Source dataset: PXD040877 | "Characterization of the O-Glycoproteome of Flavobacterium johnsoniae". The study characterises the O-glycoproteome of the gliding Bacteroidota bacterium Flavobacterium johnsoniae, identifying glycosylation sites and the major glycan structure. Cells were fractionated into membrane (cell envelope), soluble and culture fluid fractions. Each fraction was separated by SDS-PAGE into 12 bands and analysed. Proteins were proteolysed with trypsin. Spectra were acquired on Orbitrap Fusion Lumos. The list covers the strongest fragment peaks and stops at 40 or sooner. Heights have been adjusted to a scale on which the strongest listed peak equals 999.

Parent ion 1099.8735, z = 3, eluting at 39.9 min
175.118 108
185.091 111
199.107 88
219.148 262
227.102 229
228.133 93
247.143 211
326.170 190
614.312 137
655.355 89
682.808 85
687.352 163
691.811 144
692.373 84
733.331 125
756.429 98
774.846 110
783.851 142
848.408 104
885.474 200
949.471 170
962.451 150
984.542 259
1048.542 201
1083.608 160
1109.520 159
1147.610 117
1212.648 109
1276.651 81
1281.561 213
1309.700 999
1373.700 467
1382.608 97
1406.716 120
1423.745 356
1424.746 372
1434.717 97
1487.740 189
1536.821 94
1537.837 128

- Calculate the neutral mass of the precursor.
  It comes to 3296.599 Da, via (m/z − 1.00728) × 3.

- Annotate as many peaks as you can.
  175.118  y1 +R
692.373  y5
949.471  y7 +EQ
1048.542  y8 +V
1147.610  y9 +V
1276.651  y10 +E
1373.700  y11 +P
687.352  y11++
1487.740  y12 +N
614.312  b6
848.408  b8 +FS
962.451  b9 +N
1109.520  b10 +F
1281.561  b12 +GD
1382.608  b13 +T
691.811  b13++
756.429  y6-CH4SO
885.474  y7-CH4SO
984.542  y8-CH4SO
1083.608  y9-CH4SO
1212.648  y10-CH4SO
1309.700  y11-CH4SO
655.355  y11-CH4SO++
1423.745  y12-CH4SO
1536.821  y13-CH4SO
682.808  b13-H2O++
733.331  b14-H2O++
783.851  b15-H2O++
199.107  PE-CO internal
227.102  PE internal
228.133  LN internal
326.170  PEV internal
1424.746  y12-CH4SO isotope
1537.837  y13-CH4SO isotope

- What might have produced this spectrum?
  KIAEGDFSNFGDTTTLLNPEVVEQIM[Oxidation]KER
Posterior probability: 0.99

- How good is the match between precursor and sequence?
  Against the calculated m/z of 1099.8818, the error is -7.5 ppm.

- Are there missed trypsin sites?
  The count is 2, after K1 and K27.

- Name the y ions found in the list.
  y1, y5, y7, y8, y9, y10, y11 and y12.

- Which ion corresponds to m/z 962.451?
  m/z 962.451 = b9; the first 9 residues (KIAEGDFSN), charge 1+.